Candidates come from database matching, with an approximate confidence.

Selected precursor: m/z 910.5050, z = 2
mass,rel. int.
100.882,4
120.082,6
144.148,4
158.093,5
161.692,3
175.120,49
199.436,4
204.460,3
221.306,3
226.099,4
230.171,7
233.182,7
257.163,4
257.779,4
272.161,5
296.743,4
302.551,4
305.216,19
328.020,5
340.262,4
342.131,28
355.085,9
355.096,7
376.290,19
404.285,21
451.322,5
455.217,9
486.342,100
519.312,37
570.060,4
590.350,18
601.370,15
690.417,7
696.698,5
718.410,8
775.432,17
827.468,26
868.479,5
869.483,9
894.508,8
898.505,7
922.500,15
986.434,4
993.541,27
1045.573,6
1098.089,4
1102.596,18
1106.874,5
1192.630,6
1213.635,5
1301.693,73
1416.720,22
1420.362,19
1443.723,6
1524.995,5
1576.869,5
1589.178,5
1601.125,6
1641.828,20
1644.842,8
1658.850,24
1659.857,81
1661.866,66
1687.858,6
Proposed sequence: (tmtpro)-VDAQGFAPEDLVVR
P(correct): 99%
Also possible: none found
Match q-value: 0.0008 | Protein match: Heat shock protein beta-9 (Hspb9, Q9DAM3) | Protein positions: 61-74
What each peak is: 486.342 y4, 1301.693 y12, 175.120 y1, 519.312 b2, 342.131 int PED, 993.541 b7, 827.468 y7, 1416.720 y13, 404.285 b1, 305.216 cleaved tag, 376.290 a1, 1102.596 y10, 590.350 b3, 775.432 b5, 922.500 b6, 601.370 y5, 455.217 int PEDL, 718.410 b4, 894.508 a6, 898.505 y8, 690.417 a4, 1045.573 y9, 120.082 immonium F, 158.093 y1-NH3, 1213.635 y11-NH3, 257.163 y2-NH3

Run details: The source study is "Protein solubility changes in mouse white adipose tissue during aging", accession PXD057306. The sample derives from Mus musculus. Sample details: run type: fraction series; material: white adipose tissue; fraction: basic pH reverse phase fraction 26. Digestion: trypsin. The fragmentation method was HCD, and the measurements were made on Q Exactive HF.